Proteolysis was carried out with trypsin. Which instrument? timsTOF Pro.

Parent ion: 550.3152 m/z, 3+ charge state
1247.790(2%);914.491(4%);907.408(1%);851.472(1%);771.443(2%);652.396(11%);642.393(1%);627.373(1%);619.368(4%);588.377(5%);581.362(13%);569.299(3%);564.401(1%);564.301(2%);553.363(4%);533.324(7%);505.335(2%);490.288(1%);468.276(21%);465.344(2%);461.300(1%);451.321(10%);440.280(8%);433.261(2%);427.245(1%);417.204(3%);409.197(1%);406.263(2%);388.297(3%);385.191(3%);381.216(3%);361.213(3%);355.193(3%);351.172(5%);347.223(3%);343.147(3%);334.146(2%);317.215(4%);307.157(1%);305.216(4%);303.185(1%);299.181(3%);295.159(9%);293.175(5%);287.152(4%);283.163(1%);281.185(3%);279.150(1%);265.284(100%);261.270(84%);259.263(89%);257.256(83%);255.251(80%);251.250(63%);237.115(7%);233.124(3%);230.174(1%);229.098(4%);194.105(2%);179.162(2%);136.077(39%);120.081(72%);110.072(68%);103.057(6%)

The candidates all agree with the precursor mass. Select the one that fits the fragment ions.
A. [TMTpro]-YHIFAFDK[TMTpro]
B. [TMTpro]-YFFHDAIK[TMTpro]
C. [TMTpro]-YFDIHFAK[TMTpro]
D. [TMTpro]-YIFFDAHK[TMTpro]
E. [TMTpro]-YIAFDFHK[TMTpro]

E, peptide [TMTpro]-YIAFDFHK[TMTpro]. b and y ions that find a matching peak: 2 for A, 3 for B, 3 for C, 4 for D and 6 for E.

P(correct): 0.98
Fragment assignments:
110.072: imm H
120.081: imm F
136.077: imm Y
305.216: tag ion
440.280: a1
451.321: y1
468.276: b1
553.363: a2
581.362: b2
588.377: y2
652.396: b3
914.491: b5